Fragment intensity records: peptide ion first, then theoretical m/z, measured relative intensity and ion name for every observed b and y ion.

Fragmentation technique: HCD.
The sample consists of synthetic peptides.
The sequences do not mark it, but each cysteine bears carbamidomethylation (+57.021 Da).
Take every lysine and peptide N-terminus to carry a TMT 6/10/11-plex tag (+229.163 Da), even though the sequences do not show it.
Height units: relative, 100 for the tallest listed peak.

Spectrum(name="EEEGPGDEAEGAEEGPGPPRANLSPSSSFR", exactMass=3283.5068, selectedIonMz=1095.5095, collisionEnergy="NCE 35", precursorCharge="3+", Mz=[1869.782, 1715.708, 1658.687, 1626.835, 1555.705, 1529.644, 1482.171, 1463.658, 1438.655, 1415.739, 1400.601, 1399.137, 1395.139, 1334.615, 1329.564, 1306.105, 1303.096, 1272.543, 1259.580, 1257.578, 1229.068, 1203.038, 1171.554, 1146.017, 1143.500, 1110.498, 1107.033, 1072.463, 1071.514, 1065.532, 1006.993, 994.495, 978.482, 943.421, 942.964, 880.452, 878.442, 828.394, 813.921, 785.410, 771.372, 767.368, 736.884, 708.373, 680.336, 674.319, 659.847, 617.298, 583.283, 496.251, 488.255, 409.219, 359.213, 322.187, 175.119], relInt=[2, 6, 14, 3, 12, 10, 2, 13, 1, 2, 6, 16, 3, 49, 7, 23, 15, 22, 7, 6, 6, 6, 82, 2, 12, 4, 25, 20, 10, 12, 52, 6, 5, 57, 5, 6, 36, 7, 100, 12, 2, 11, 1, 11, 16, 26, 1, 43, 1, 3, 27, 3, 24, 4, 21], label=["b17", "b15", "b14", "y16", "b29^2", "b13", "b28^2", "y29^2", "b27^2", "y13", "b12", "y28^2", "b26^2", "y27^2", "b11", "y26^2", "b24^2", "b10", "b23^2", "y25^2", "y24^2", "b22^2", "y23^2", "b21^2", "b9", "b20^2", "y22^2", "b8", "y21^2", "y10", "y20^2", "y9", "y19^2", "b7", "y18^2", "y8", "y17^2", "b6", "y16^2", "y15^2", "b5", "y7", "y14^2", "y13^2", "y6", "b4", "y12^2", "b3", "y5", "y4", "b2", "y3", "b1", "y2", "y1"])

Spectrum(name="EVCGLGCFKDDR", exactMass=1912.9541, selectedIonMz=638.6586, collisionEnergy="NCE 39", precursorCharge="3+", Mz=[1296.657, 1126.551, 1005.469, 870.428, 845.439, 812.915, 788.417, 778.382, 755.402, 728.847, 675.333, 648.832, 618.312, 563.779, 535.269, 458.281, 455.253, 405.173, 359.213, 290.146, 175.119], relInt=[2, 4, 4, 22, 10, 36, 12, 13, 4, 10, 32, 5, 13, 3, 2, 19, 3, 6, 34, 100, 78], label=["y9", "y7", "b7", "b11^2", "b6", "b10^2", "b5", "y11^2", "b9^2", "y10^2", "b4", "y9^2", "b3", "y7^2", "y6^2", "b2", "y5^2", "y3", "b1", "y2", "y1"])

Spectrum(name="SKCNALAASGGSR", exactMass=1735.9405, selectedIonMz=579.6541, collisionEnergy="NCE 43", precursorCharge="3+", Mz=[1063.495, 903.464, 789.421, 781.922, 718.384, 710.880, 681.384, 637.868, 605.300, 602.350, 566.831, 534.263, 510.289, 474.770, 463.226, 417.749, 376.194, 337.734, 262.151, 175.119], relInt=[6, 13, 20, 18, 29, 8, 7, 21, 56, 39, 57, 28, 82, 72, 20, 12, 9, 6, 5, 100], label=["y11", "y10", "y9", "b12^2", "y8", "y12^2", "b9^2", "b8^2", "y7", "b7^2", "b6^2", "y6", "b5^2", "b4^2", "y5", "b3^2", "y4", "b2^2", "y2", "y1"])

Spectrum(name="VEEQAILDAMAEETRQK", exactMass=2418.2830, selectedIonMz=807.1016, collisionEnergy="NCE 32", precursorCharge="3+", Mz=[1704.915, 1633.878, 1520.794, 1407.710, 1329.692, 1292.683, 1221.646, 1198.652, 1127.615, 1090.605, 1046.033, 1019.568, 1012.588, 981.512, 958.485, 916.991, 899.504, 890.526, 852.961, 817.443, 786.419, 761.483, 760.901, 715.382, 704.359, 646.845, 587.324, 545.806, 504.334, 458.281, 445.766, 381.245, 376.276, 329.239], relInt=[6, 6, 25, 25, 6, 25, 12, 12, 50, 25, 25, 12, 12, 12, 6, 12, 50, 12, 19, 12, 100, 6, 12, 50, 12, 94, 31, 6, 25, 38, 19, 44, 31, 38], label=["y13", "y12", "y11", "y10", "b10", "y9", "y8", "b9", "b8", "y7", "y16^2", "y6", "b7", "y15^2", "b15^2", "y14^2", "b6", "y5", "y13^2", "y12^2", "b5", "y4", "y11^2", "b4", "y10^2", "y9^2", "b3", "y7^2", "y2", "b2", "y5^2", "y4^2", "y1", "b1"])